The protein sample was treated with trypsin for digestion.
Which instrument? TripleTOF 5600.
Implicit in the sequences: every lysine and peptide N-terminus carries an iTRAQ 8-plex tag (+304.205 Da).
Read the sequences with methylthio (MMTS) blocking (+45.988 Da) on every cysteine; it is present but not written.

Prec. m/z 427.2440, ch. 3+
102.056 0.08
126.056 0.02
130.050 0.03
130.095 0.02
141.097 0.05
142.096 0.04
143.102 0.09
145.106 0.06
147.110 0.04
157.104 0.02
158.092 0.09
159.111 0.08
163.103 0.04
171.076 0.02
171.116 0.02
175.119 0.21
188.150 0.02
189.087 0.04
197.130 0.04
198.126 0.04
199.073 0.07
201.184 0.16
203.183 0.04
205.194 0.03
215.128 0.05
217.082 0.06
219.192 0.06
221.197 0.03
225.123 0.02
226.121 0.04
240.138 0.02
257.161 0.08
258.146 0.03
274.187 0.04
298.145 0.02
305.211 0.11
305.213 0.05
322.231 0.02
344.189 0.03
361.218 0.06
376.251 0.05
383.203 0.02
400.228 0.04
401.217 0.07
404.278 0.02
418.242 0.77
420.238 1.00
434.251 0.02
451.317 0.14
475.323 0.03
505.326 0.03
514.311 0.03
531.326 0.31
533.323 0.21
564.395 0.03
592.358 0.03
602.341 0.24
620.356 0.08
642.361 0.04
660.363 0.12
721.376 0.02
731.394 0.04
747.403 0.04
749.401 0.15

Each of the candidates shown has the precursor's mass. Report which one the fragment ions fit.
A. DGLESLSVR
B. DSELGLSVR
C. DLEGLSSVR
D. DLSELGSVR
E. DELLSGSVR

Answer: D

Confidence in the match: 0.99
Identified fragments: 175.119 y1, 274.187 y2, 361.218 y3, 418.242 y4, 531.326 y5, 660.363 y6, 747.403 y7, 420.238 b1, 533.323 b2, 620.356 b3, 749.401 b4, 158.092 y1-NH3, 257.161 y2-NH3, 344.189 y3-NH3, 400.228 y4-H2O, 401.217 y4-NH3, 642.361 y6-H2O, 602.341 b3-H2O, 731.394 b4-H2O, 505.326 a2, 592.358 a3, 189.087 SE-CO internal, 199.073 SE-H2O internal, 217.082 SE internal, 258.146 LGS internal, 102.056 imm(E), 305.213 cleaved tag